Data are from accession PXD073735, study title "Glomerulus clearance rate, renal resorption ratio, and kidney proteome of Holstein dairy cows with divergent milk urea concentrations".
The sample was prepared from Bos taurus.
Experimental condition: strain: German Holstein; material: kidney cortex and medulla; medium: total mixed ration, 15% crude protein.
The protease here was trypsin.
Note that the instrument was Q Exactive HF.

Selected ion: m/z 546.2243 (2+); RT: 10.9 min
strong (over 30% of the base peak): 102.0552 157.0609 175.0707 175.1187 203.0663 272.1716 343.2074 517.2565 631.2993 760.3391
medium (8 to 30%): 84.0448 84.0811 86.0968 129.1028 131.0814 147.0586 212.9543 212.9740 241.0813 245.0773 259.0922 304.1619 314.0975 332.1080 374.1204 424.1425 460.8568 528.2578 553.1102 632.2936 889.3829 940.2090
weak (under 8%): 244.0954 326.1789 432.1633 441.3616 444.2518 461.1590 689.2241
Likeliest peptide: SDEENC(+71.04)APR (99%)
Modifications: propionamide on C6 | Calculated monoisotopic mass: 1090.4349 Da | Precursor error: -0.8 ppm | Intensity explained: 71% | Bond coverage: 7 of 8 | Species: Bos taurus
Fragment annotation:
y1 175.1187
y2 272.1716
y3 343.2074
y4 517.2565
y5 631.2993
y6 760.3391
y7 889.3829
b2 203.0663
b3 332.1080
y3-NH3 326.1789
b3-H2O 314.0975
a2 175.0707
int EE-H2O 241.0813
int DE 245.0773
int EE 259.0922
int DEE 374.1204
E-H2O immonium 84.0448
E immonium 102.0552